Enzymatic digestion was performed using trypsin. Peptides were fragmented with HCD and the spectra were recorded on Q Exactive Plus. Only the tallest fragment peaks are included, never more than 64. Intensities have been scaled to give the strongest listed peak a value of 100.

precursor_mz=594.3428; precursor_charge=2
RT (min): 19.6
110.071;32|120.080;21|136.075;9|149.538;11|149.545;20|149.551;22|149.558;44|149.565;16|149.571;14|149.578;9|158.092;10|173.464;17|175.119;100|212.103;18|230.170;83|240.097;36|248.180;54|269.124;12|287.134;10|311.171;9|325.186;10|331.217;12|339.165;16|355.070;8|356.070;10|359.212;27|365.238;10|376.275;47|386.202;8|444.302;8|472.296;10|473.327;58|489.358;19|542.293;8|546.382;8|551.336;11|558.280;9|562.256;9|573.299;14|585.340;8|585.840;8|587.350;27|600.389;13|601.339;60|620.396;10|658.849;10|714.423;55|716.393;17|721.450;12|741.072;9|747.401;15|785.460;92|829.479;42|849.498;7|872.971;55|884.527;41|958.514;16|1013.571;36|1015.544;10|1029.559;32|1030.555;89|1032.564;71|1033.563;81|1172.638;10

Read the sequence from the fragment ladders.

Precursor m/z 594.3428, charge 2+, neutral mass 1186.671 Da.

Here is the y series, read from the C-terminus and starting from water plus a proton (19.018):
y1 175.119: +156.101 = R
y? 587.350: +412.231 = a gap that this step does not resolve
y? 716.393: +129.043 = E
y? 829.479: +113.086 = L/I
Beyond the last y ion, up to the whole peptide (MH+): 358.20 = E with the terminal +229.16

b ladder, read from the N-terminal end, beginning with a proton (1.007):
b1 359.212: +358.205 = E with the terminal +229.16
b2 472.296: +113.084 = L/I
b3 601.339: +129.043 = E
b4 714.423: +113.084 = L/I
b5 785.460: +71.037 = A
b6 884.527: +99.067 = V
b7 1013.571: +129.044 = E
Whole peptide (MH+, less water) minus the last b ion: 156.10 = R

Assigned peptide [TMT6plex]-EIEIAVER, theoretical mass 1186.676 Da. The mass differences alone cannot distinguish L from I.

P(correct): 0.99
Ion assignments: y1-NH3 at 158.092 | y1 at 175.119 | tag ion at 230.170 | y2-NH3 at 287.134 | a1 at 331.217 | b1 at 359.212 | y3-NH3 at 386.202 | a2 at 444.302 | b2 at 472.296 | precursor-H2O++ at 585.340 | precursor-H2O++ iso1 at 585.840 | y5 at 587.350 | b3 at 601.339 | b4 at 714.423 | y6 at 716.393 | b5 at 785.460 | y7 at 829.479 | b6 at 884.527 | b7 at 1013.571